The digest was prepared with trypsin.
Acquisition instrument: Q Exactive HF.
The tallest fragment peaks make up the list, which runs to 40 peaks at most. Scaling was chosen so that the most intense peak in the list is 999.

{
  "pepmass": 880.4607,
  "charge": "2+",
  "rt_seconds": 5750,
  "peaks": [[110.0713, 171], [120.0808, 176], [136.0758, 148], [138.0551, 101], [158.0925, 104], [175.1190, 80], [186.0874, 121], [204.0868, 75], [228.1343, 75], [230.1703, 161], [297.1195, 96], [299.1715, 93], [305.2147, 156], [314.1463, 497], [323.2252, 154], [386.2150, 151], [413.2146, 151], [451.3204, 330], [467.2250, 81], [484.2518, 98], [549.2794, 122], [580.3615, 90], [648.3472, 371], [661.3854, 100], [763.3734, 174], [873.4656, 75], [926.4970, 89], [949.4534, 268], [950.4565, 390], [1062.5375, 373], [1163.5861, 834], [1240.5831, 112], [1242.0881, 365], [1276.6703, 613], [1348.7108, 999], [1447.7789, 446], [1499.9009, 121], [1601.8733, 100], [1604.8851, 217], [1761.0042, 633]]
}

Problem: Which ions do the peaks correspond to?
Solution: 136.08 = imm. Y, 158.09 = a2+, 175.12 = y1+, 186.09 = b2+, 228.13 = internal QV, 297.12 = b3-NH3+, 299.17 = internal AQV, 314.15 = b3+, 386.22 = y4+, 413.21 = b4+, 467.23 = b5-NH3+, 484.25 = b5+, 549.28 = y5+, 648.35 = y6+, 763.37 = y7+, 949.45 = y8+, 1062.54 = y9+, 1163.59 = y10+, 1276.67 = y11+

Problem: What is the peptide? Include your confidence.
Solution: NAQVALTIWDVYGPGR (almost certain)